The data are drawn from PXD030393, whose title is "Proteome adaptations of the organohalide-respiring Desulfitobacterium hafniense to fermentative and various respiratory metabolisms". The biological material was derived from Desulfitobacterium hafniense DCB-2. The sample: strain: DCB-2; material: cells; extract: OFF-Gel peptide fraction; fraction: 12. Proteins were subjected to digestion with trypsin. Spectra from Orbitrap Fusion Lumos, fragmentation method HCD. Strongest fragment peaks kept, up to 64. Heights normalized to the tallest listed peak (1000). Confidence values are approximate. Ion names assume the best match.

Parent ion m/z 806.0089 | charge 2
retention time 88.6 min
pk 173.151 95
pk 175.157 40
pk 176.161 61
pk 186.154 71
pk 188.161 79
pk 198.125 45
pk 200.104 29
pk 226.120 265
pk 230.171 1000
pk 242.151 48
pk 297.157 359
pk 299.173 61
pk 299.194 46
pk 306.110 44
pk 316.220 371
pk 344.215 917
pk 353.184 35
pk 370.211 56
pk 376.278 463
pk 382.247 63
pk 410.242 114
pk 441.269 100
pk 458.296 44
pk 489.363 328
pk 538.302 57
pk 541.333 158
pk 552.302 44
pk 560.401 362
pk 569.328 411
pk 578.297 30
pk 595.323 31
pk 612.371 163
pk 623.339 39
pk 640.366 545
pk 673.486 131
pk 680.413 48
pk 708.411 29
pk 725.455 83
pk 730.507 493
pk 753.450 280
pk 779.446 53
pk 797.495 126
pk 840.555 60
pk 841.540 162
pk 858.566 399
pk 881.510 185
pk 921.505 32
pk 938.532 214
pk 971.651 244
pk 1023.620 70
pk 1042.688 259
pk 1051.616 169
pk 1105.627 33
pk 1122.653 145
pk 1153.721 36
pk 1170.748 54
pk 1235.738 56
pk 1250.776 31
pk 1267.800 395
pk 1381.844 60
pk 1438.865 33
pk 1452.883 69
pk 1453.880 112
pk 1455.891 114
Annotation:
cleaved tag	230.17
b1	344.22
b4	640.37
y5	730.51
y1	376.28
b3	569.33
y6	858.57
y10	1267.80
a1	316.22
y3	560.40
internal PQA	297.16
y2	489.36
b5	753.45
internal PQ	226.12
y8	1042.69
y7	971.65
b7	938.53
b6	881.51
b8	1051.62
a4	612.37
y6-NH3	841.54
a3	541.33
b9	1122.65
y4	673.49
precursor-NH3²⁺	797.50
internal PQAI	410.24
b2	441.27
a5	725.46
a8	1023.62
internal IQG	299.17
internal PQAIQ	538.30
internal AIQG	370.21
b10	1235.74
y9	1170.75
internal IQ	242.15
internal PQ-CO	198.13
b3-NH3	552.30
b4-NH3	623.34
y9-NH3	1153.72
b9-NH3	1105.63
b7-NH3	921.51
y10-NH3	1250.78
internal PQAIQG	595.32
internal QA	200.10
Possible identities:
- [TMT6plex]-NPQAIQGLALK[TMT6plex] [secure, 99%]
Modifications: a TMT 6/10/11-plex tag on the N-terminus and a TMT 6/10/11-plex tag on K11; Calculated mass: 1609.9921 Da; Mass error: +6.9 ppm; Explained intensity: 89%; Backbone bonds with an ion: 10 of 10; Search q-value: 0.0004; Protein match: Hydantoinase/oxoprolinase (Dhaf_2734, B8FWE8); Residues: 369-379; Order not shown by the fragments: none